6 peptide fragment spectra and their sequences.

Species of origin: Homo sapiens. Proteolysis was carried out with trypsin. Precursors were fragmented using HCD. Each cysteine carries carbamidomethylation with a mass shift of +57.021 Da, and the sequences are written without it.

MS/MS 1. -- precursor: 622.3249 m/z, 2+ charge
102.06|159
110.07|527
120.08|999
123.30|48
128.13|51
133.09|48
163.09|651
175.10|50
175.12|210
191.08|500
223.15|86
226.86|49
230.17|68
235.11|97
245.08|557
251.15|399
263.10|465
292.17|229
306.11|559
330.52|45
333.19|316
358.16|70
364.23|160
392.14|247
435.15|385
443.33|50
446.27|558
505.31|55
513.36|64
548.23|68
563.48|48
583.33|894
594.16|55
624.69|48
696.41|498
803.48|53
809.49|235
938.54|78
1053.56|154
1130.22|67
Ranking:
  [Carbamyl]-FDELLHLASR (0.99)
Mods: carbamylation on the N-terminus
Precursor mass error: -0.4 ppm
What each peak is:
mz,ion
120.08,immonium F
583.33,y5
163.09,a1
306.11,b2
446.27,y4
245.08,DE internal
110.07,immonium H
191.08,b1
696.41,y6
251.15,LH internal
435.15,b3
333.19,y3
809.49,y7
292.17,y5(2+)
175.12,y1
364.23,LLH internal
102.06,immonium E
1053.56,y9
223.15,LH-28 internal
938.54,y8
358.16,DEL internal
548.23,b4

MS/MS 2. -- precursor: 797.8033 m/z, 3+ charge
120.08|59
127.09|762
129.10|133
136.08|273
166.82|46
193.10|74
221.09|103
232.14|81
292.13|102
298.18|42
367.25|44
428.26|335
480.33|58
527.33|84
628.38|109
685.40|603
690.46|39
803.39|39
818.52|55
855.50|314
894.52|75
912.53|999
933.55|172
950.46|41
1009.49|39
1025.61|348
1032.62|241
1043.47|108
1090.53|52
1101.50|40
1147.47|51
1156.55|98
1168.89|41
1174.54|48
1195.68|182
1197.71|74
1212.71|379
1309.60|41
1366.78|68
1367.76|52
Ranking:
  PLRLPLQDVYK[Carbamyl]IGGIGTVPVGR (0.99)
Mods: carbamylation on K11
Precursor mass error: +3.5 ppm
What each peak is:
mz,ion
912.53,y10
685.40,y7
1025.61,y11
428.26,y4
855.50,y9
136.08,immonium Y
1032.62,b9
1195.68,b10
933.55,b8
628.38,y6
527.33,y5
232.14,y2
894.52,y10-18
1366.78,b11
480.33,b4
818.52,b7
367.25,b3
298.18,TVP internal
690.46,b6

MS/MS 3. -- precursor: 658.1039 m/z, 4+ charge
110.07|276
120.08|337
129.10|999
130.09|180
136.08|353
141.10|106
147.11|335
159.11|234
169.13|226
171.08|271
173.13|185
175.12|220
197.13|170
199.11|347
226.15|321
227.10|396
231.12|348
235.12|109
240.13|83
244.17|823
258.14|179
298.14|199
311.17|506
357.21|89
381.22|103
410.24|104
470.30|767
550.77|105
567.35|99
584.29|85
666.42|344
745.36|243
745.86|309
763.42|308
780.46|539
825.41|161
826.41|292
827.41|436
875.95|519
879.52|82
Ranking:
  KEVIPVNVPEAQEEMKEVAKHPK (0.99)
Mods: none
Precursor mass error: -3.0 ppm
What each peak is:
mz,ion
129.10,y1-18
244.17,y2
470.30,b4
780.46,b7
875.95,y15(2+)
311.17,PVN internal
827.41,y14(2+)
227.10,PE internal
199.11,PE-28 internal
666.42,b6
147.11,y1
226.15,y2-18
763.42,b7-17
110.07,immonium H
169.13,PV-28 internal
298.14,PEA internal
130.09,y1-17
258.14,b2
197.13,PV internal
235.12,HP internal
410.24,PVNV internal
381.22,y3
567.35,b5
357.21,b3
584.29,y15(3+)
240.13,b2-18
879.52,b8

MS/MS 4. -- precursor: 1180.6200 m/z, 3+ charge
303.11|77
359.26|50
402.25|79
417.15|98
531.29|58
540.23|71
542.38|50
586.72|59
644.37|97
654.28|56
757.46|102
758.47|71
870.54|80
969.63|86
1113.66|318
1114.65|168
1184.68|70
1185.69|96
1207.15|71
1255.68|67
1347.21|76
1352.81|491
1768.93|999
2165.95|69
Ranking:
  [Acetyl]-DVLFLKDCVGPEVEKACANPAAGSVILLENLR (0.90)
Mods: acetylation on the N-terminus
Precursor mass error: +6.2 ppm
What each peak is:
mz,ion
1768.93,y17
1113.66,y10
757.46,y6
417.15,ACAN internal
644.37,y5
870.54,y7
402.25,y3
303.11,ACA internal
531.29,y4

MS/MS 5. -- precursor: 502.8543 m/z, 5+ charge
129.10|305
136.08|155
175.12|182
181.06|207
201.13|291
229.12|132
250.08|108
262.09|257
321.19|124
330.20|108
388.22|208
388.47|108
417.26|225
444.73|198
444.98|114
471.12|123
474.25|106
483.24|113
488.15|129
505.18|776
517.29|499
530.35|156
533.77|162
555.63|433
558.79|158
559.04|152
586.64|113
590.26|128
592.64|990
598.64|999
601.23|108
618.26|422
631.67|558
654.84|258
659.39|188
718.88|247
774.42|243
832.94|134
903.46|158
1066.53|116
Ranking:
  NM[Oxidation]QDLVEDLKNKYEDEINKR (0.99)
Mods: oxidation on M2
Precursor mass error: +9.2 ppm
What each peak is:
mz,ion
598.64,y14(3+)
505.18,b4
631.67,y15(3+)
517.29,y12(3+)
555.63,y13(3+)
618.26,b5
201.13,DL-28 internal
654.84,y10(2+)
262.09,b2
718.88,y11(2+)
774.42,y6
417.26,y3
659.39,y5
175.12,y1
533.77,y8(2+)
903.46,y7
530.35,y4
136.08,immonium Y
832.94,y13(2+)
229.12,DL internal
488.15,b4-17
590.26,a5
321.19,y5-18(2+)
1066.53,y8
330.20,y5(2+)
601.23,b5-17

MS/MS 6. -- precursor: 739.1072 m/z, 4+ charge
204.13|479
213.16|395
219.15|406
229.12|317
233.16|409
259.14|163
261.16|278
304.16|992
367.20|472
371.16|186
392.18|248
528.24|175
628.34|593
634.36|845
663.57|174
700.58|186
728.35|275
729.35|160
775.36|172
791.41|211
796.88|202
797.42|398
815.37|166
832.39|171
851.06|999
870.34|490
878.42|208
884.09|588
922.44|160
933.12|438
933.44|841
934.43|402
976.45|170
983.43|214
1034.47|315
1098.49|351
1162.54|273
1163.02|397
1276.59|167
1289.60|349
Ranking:
  [Carbamyl]-IFVGGIKEDTEEHHLRDYFEQYGK (0.90)
Mods: carbamylation on the N-terminus
Precursor mass error: -1.5 ppm
What each peak is:
mz,ion
851.06,y21(3+)
304.16,b2
933.44,y23(3+) 13C
884.09,y22(3+)
204.13,y2
367.20,y3
933.12,y23(3+)
934.43,y7
1098.49,y17(2+)
728.35,y11(2+)
1162.54,y18(2+)
796.88,y12(2+)
775.36,y18(3+)
976.45,y15(2+)